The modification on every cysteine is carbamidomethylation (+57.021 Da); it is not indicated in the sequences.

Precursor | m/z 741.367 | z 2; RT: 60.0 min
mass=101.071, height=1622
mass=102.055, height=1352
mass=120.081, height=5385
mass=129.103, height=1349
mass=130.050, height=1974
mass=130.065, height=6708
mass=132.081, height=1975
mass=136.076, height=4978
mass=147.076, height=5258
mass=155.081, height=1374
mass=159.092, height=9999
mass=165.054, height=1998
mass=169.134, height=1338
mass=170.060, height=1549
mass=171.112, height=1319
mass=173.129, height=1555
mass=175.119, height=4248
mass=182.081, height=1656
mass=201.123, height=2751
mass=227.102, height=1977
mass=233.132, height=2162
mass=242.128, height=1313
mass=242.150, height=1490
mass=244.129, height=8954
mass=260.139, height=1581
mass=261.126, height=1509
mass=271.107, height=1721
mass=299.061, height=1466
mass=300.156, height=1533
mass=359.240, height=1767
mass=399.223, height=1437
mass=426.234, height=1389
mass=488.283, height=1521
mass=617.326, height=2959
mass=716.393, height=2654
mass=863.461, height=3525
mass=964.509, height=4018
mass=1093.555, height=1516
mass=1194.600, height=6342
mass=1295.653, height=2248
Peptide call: WTTETFVEEAIR (confidence 0.99)
PTMs: none
Chemical formula: C67H100N16O22
Theoretical neutral mass: 1480.7198 Da
Intensity explained: 44%
Bonds covered: 10 of 11
Neutral mass: 1480.719 Da
Cleavage: one end was not made by the enzyme
Stretches of unproven order: A10-I11
Matched peaks: 102.055 is Imm-E, 120.081 is Imm-F, 159.092 is Imm-W, 175.119 is y1, 260.139 is a2, 359.240 is y3, 488.283 is y4, 617.326 is y5, 716.393 is y6, 863.461 is y7, 964.509 is y8, 1093.555 is y9, 1194.600 is y10, 1295.653 is y11

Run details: Organism: Synechococcus elongatus PCC 7942 = FACHB-805. Cleavage enzyme: trypsin. Spectrometer: Q Exactive.